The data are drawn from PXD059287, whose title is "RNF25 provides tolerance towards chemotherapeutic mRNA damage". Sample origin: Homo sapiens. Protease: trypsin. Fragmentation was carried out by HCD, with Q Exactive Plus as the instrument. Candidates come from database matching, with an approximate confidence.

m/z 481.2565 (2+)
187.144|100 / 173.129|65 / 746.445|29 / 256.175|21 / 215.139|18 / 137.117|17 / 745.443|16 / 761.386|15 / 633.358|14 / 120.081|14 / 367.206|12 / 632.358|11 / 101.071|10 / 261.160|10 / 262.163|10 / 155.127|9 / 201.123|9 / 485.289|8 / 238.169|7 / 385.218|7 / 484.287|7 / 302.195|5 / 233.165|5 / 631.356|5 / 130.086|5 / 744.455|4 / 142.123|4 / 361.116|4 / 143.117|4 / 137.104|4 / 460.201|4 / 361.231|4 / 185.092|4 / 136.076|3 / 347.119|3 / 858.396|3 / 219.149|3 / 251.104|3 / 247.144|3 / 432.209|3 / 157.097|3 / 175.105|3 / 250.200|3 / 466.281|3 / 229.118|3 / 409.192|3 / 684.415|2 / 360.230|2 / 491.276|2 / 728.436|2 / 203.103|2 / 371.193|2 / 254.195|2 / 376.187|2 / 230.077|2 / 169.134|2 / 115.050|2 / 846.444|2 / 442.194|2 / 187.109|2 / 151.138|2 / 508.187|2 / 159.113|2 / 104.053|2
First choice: no reliable match